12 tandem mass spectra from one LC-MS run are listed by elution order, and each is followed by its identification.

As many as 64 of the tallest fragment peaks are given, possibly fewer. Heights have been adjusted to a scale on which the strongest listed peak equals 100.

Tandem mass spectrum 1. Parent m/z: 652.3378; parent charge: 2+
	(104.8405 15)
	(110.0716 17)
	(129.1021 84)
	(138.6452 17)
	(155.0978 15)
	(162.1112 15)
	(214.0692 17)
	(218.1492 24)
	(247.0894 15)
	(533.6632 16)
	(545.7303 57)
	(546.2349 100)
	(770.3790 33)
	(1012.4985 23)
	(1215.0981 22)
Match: KYIEAGASEHAK
Confidence in the match: probable
Precursor error: +3.2 ppm
Matched intensity: 38%
Neutral mass: 1302.661 Da
Labelled peaks: {"y2": 218.1492, "y8": 770.3790, "y10": 1012.4985, "y1-H2O": 129.1021, "immonium H": 110.0716}

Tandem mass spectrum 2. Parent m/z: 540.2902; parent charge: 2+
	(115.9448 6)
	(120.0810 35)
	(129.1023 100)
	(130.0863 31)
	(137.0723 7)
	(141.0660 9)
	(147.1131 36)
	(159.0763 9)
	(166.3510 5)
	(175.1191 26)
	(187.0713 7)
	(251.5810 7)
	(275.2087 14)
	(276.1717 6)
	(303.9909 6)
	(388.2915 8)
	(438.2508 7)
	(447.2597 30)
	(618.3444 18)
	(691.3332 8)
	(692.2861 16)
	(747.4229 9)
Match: ADFKDDIKK
Confidence in the match: confident
Precursor error: -0.0 ppm
Matched intensity: 80%
Neutral mass: 1078.566 Da
Labelled peaks: {"y1": 147.1131, "y2": 275.2087, "y3": 388.2915, "y5": 618.3444, "y7^2+": 447.2597, "b2": 187.0713, "b6": 692.2861, "y1-H2O": 129.1023, "y1-NH3": 130.0863, "y7-H2O^2+": 438.2508, "a2": 159.0763, "internal-FK": 276.1717, "immonium F": 120.0810}

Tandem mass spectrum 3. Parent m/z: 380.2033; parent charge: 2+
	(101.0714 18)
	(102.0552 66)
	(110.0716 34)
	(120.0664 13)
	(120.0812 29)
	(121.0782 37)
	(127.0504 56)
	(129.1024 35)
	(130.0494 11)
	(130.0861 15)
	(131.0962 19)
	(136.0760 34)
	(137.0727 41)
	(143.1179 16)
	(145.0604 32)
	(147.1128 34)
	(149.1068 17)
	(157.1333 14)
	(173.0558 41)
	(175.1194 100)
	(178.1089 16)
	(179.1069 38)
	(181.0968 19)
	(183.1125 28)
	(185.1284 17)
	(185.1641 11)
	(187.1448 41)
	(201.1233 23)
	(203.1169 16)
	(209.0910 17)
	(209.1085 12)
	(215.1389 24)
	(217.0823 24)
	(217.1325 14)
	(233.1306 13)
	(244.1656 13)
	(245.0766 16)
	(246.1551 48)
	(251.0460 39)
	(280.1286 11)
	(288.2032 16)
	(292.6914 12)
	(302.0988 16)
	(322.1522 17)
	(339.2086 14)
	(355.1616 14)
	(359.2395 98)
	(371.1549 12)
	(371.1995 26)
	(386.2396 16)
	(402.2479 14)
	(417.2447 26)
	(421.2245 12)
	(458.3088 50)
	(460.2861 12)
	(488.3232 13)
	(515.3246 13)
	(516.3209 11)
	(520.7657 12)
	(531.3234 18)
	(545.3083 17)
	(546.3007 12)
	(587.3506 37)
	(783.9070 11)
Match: GDEVLAR
Confidence in the match: probable
Precursor error: -0.3 ppm
Matched intensity: 32%
Neutral mass: 758.392 Da
Labelled peaks: {"y1": 175.1194, "y2": 246.1551, "y3": 359.2395, "y4": 458.3088, "y5": 587.3506, "b2": 173.0558, "b3": 302.0988, "a2": 145.0604, "precursor-H2O^2+": 371.1995, "immonium E": 102.0552}

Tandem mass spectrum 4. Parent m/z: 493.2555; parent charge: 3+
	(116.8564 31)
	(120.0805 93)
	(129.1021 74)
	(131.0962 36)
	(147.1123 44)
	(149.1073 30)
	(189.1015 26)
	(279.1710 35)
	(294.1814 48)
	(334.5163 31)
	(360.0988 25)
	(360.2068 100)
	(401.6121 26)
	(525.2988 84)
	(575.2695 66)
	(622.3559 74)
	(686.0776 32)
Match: KEESTPSPPPPPSK
Confidence in the match: probable
Precursor error: -0.9 ppm
Matched intensity: 52%
Neutral mass: 1476.745 Da
Labelled peaks: {"y1": 147.1123, "y5": 525.2988, "y6": 622.3559, "y7^2+": 360.2068, "b5": 575.2695, "y1-H2O": 129.1021}

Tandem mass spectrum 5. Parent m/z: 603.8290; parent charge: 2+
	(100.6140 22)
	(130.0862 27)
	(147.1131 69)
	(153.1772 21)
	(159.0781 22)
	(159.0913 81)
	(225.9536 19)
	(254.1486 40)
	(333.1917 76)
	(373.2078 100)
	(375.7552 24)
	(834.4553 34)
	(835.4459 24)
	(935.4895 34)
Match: SALGTHAPVPEK
Confidence in the match: probable
Precursor error: +2.5 ppm
Matched intensity: 55%
Neutral mass: 1205.643 Da
Labelled peaks: {"y1": 147.1131, "y3": 373.2078, "y9": 935.4895, "b2": 159.0781, "b9": 834.4553, "y1-NH3": 130.0862, "b3-H2O": 254.1486}

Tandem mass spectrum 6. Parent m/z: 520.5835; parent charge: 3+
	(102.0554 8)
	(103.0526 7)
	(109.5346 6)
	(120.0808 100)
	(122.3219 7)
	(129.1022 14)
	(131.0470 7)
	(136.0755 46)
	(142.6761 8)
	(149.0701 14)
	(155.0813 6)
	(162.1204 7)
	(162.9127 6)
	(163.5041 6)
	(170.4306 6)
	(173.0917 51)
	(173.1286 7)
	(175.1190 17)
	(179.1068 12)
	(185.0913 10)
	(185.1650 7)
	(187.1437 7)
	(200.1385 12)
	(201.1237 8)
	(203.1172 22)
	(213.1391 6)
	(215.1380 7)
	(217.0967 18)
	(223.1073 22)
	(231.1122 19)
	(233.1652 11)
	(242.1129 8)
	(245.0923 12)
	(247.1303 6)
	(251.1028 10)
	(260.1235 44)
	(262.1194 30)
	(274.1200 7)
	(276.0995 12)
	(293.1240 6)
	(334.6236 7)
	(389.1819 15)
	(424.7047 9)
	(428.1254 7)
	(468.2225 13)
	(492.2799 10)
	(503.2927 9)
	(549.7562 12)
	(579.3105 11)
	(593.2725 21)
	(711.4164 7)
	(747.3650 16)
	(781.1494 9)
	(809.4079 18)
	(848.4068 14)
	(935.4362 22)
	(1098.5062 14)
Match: FNLSYSTEDEAKR
Confidence in the match: confident
Precursor error: +1.5 ppm
Matched intensity: 41%
Neutral mass: 1558.729 Da
Labelled peaks: {"y1": 175.1190, "y4": 503.2927, "y6": 747.3650, "y7": 848.4068, "y7^2+": 424.7047, "y8": 935.4362, "y8^2+": 468.2225, "y9": 1098.5062, "y9^2+": 549.7562, "y10^2+": 593.2725, "b2": 262.1194, "b2-NH3": 245.0923, "immonium E": 102.0554, "immonium F": 120.0808, "immonium Y": 136.0755}

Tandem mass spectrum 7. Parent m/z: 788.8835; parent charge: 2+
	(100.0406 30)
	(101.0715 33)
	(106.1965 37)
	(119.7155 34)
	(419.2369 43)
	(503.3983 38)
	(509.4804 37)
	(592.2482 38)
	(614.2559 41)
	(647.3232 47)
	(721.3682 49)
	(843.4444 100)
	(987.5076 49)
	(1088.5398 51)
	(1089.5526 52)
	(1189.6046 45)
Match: VC[+57.0215]QTTGSPVGGNPFR
Confidence in the match: probable
Precursor error: +3.8 ppm
Matched intensity: 58%
Neutral mass: 1575.752 Da
Labelled peaks: {"y3": 419.2369, "y6": 647.3232, "y8": 843.4444, "y10": 987.5076, "y11": 1088.5398, "y12": 1189.6046, "immonium Q": 101.0715, "y11 iso1": 1089.5526}

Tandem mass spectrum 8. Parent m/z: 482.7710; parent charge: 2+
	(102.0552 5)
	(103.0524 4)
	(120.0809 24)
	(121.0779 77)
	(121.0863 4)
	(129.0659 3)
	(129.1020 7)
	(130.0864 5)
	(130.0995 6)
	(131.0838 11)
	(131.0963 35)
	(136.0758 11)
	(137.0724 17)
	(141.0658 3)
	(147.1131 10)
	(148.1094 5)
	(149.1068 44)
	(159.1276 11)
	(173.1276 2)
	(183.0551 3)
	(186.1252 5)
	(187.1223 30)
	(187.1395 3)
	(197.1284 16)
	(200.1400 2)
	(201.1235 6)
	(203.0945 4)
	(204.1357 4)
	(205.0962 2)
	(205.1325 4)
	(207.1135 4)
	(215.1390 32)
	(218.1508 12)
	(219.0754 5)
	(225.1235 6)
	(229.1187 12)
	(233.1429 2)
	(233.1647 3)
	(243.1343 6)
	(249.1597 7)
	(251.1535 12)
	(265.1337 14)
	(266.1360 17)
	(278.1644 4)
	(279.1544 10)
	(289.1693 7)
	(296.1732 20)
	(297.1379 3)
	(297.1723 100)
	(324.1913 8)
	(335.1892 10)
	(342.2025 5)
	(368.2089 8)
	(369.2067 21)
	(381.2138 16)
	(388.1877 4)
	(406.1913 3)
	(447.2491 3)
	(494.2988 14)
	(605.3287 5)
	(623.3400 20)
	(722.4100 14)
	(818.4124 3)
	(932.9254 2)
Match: ELVELYAK
Confidence in the match: confident
Precursor error: -0.3 ppm
Matched intensity: 24%
Neutral mass: 963.527 Da
Labelled peaks: {"y1": 147.1131, "y2": 218.1508, "y3": 381.2138, "y4": 494.2988, "y5": 623.3400, "y6": 722.4100, "b2": 243.1343, "b3": 342.2025, "y1-H2O": 129.1020, "y1-NH3": 130.0864, "y2-H2O": 200.1400, "y2-NH3": 201.1235, "y5-H2O": 605.3287, "b2-H2O": 225.1235, "b3-H2O": 324.1913, "a1": 102.0552, "a2": 215.1390, "immonium Y": 136.0758}

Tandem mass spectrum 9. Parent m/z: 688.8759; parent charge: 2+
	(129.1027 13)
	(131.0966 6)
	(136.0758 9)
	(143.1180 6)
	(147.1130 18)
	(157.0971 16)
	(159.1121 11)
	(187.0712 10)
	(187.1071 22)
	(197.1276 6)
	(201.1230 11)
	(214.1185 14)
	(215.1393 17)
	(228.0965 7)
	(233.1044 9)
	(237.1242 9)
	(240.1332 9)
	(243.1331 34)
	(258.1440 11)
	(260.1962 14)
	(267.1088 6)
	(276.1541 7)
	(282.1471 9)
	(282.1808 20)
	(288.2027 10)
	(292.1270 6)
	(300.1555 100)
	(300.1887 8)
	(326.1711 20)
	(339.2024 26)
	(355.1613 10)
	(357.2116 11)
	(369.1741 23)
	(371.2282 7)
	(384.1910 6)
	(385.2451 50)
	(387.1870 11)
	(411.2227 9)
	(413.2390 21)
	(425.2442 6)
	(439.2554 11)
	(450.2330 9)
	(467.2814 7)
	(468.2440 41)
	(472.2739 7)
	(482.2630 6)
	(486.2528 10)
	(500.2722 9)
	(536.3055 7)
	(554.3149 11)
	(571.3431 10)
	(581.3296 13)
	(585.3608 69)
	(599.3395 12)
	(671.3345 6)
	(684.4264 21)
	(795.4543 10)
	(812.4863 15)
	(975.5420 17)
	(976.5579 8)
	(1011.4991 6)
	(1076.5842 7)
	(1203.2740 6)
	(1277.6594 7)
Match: VGGSTYQVPVEIK
Confidence in the match: confident
Precursor error: +1.8 ppm
Matched intensity: 29%
Neutral mass: 1375.737 Da
Labelled peaks: {"y1": 147.1130, "y2": 260.1962, "y5": 585.3608, "y6": 684.4264, "y7": 812.4863, "y8": 975.5420, "y9": 1076.5842, "y12": 1277.6594, "b2": 157.0971, "b3": 214.1185, "y3-H2O": 371.2282, "y7-NH3": 795.4543, "b5-H2O": 384.1910, "a2": 129.1027, "internal-PVE": 326.1711, "internal-PVEI": 439.2554, "immonium Y": 136.0758}

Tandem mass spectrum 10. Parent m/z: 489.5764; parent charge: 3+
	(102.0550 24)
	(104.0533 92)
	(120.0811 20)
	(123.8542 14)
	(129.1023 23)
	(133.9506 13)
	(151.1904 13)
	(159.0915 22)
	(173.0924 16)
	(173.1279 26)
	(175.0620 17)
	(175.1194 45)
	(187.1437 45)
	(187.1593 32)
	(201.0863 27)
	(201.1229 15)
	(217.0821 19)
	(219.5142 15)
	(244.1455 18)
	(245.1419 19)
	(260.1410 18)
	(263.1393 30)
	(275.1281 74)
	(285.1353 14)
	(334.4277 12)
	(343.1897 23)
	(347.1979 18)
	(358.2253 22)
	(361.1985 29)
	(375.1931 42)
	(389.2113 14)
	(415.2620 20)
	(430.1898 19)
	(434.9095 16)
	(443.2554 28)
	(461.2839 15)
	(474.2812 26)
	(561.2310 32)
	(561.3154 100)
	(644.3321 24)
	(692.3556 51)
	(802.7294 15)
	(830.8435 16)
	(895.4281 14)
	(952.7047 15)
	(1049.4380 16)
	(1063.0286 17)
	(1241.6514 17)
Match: TIKDEGMMSLWR
Confidence in the match: confident
Precursor error: +1.1 ppm
Matched intensity: 38%
Neutral mass: 1465.707 Da
Labelled peaks: {"y1": 175.1194, "y2": 361.1985, "y3": 474.2812, "y4": 561.3154, "y5": 692.3556, "b6": 644.3321, "y2-H2O": 343.1897, "a2": 187.1437, "immonium E": 102.0550, "immonium M": 104.0533, "immonium W": 159.0915}

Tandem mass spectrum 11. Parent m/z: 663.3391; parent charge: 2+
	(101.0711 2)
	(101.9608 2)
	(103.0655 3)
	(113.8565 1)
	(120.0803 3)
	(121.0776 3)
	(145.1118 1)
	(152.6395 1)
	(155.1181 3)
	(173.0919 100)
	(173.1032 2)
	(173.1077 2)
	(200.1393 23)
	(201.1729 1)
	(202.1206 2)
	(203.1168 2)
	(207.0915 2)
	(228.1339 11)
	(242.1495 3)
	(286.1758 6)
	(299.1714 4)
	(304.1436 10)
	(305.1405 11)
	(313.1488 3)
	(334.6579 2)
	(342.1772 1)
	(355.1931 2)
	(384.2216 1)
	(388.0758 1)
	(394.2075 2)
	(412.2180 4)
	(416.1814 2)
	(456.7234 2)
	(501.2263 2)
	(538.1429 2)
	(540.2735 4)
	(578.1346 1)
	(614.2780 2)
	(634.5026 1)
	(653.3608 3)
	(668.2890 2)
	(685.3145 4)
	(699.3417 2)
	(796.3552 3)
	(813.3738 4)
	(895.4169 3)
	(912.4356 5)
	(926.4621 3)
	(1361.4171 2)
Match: TAIQGHEEEAIK
Confidence in the match: probable
Precursor error: +1.0 ppm
Matched intensity: 48%
Neutral mass: 1324.664 Da
Labelled peaks: {"y8": 912.4356, "y8^2+": 456.7234, "b2": 173.0919, "b3": 286.1758, "y8-NH3": 895.4169, "internal-IQ": 242.1495, "internal-IQG": 299.1714, "immonium Q": 101.0711}

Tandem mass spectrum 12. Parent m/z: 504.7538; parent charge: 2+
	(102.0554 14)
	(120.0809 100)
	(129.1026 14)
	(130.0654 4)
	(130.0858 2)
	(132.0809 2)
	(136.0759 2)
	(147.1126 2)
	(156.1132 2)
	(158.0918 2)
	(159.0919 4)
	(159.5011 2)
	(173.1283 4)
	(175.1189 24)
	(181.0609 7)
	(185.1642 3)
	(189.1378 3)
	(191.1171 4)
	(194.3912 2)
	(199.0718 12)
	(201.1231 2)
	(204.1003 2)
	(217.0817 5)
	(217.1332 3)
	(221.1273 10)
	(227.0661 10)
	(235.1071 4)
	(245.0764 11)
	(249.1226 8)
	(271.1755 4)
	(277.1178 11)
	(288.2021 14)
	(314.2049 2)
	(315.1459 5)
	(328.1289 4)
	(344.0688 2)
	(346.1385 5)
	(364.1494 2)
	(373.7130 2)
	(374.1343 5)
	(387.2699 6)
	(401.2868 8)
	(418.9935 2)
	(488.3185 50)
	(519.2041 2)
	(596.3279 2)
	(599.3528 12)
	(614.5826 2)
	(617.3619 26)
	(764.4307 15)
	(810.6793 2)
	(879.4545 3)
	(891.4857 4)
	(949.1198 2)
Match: EDFESLLR
Confidence in the match: confident
Precursor error: +0.7 ppm
Matched intensity: 74%
Neutral mass: 1007.493 Da
Labelled peaks: {"y1": 175.1189, "y2": 288.2021, "y3": 401.2868, "y4": 488.3185, "y5": 617.3619, "y6": 764.4307, "y7": 879.4545, "b2": 245.0764, "y1-NH3": 158.0918, "y2-NH3": 271.1755, "y5-H2O": 599.3528, "y6-H2O^2+": 373.7130, "b2-H2O": 227.0661, "b3-H2O": 374.1343, "a1": 102.0554, "a2": 217.0817, "a3": 364.1494, "internal-SL-CO": 173.1283, "internal-SL": 201.1231, "internal-FE-CO": 249.1226, "internal-FE": 277.1178, "internal-SLL": 314.2049, "immonium F": 120.0809}

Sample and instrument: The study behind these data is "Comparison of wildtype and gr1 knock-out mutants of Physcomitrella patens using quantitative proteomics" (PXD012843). Sample origin: Physcomitrium patens. The study asks how loss of the plastid/mitochondrial glutathione reductase GR1 affects the moss proteome and redox balance. Wild-type background (redox sensor line) and gr1 knockout protonema were metabolically labelled with 15N and mixed, under low light or after 1 h of high light, with one label swap per light condition. The sample: material: protonema; treatment: low light; mixed genotypes: wild type background (plastid roGFP2 sensor line) and gr1 knockout. Enzymatic digestion was performed using trypsin. The instrument in this experiment was Q Exactive; ions were fragmented by HCD.